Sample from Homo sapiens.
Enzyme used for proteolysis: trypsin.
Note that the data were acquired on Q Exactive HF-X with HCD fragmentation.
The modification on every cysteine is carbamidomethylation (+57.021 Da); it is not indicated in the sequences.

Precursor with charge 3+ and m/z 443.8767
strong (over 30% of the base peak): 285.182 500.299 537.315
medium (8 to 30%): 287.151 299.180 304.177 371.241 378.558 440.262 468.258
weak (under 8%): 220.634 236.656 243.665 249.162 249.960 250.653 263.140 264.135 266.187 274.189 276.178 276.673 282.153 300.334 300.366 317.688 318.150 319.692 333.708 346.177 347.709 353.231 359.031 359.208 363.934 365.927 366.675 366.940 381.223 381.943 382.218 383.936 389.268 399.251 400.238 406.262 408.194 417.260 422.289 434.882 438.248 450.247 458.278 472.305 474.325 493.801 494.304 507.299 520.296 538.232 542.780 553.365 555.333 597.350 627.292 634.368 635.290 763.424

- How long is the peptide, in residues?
  Residues: 10.

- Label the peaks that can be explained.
  274.189	y2
371.241	y3
538.232	y4
635.290	y5
318.150	y5^2
366.675	y6^2
304.177	b2
417.260	b3
353.231	y3-H2O
440.262	y4-H3PO4
220.634	y4-H3PO4^2
537.315	y5-H3PO4
634.368	y6-H3PO4
317.688	y6-H3PO4^2
408.194	y7-H3PO4^2
542.780	y9-H3PO4^2
287.151	b2-NH3
399.251	b3-H2O
400.238	b3-NH3
500.299	b4-H3PO4
250.653	b4-H3PO4^2
597.350	b5-H3PO4
299.180	b5-H3PO4^2
347.709	b6-H3PO4^2
276.178	a2
389.268	a3

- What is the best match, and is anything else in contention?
    FRLT[+79.9663]PPS[+79.9663]PVR | 99%

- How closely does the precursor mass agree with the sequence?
  Taking 443.8754 as the calculated m/z, the error equals +3.0 ppm.